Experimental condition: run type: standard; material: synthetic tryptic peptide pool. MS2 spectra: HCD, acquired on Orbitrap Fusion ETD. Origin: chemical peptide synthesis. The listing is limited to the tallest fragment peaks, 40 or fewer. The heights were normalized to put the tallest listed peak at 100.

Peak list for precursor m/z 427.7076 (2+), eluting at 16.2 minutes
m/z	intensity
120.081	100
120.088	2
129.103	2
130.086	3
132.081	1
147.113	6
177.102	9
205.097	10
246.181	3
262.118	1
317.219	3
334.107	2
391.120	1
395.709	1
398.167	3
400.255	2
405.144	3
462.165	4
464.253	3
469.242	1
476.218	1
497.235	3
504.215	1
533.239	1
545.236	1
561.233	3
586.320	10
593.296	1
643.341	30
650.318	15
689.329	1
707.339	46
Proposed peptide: FGGEM(+15.99)AVK (very strong, 99%)
Formula: C37H59N9O12S
Monoisotopic mass: 853.4004 Da
Error: +0.3 ppm
Explained intensity: 92%
Bonds covered: 7 of 7
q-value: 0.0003
Neutral mass: 853.401 Da
Marked peaks: 120.081 imm. F; 707.339 y7; 643.341 y7-CH4SO; 650.318 y6; 205.097 b2; 586.320 y6-CH4SO; 177.102 a2; 147.113 y1; 464.253 y4; 317.219 y3; 130.086 y1-NH3; 246.181 y2; 405.144 internal GEM(+15.99)A; 129.103 y1-H2O; 400.255 y4-CH4SO; 334.107 internal GEM(+15.99); 593.296 y5; 689.329 y7-H2O; 395.709 precursor-CH4SO++; 545.236 b6-CH4SO; 262.118 b3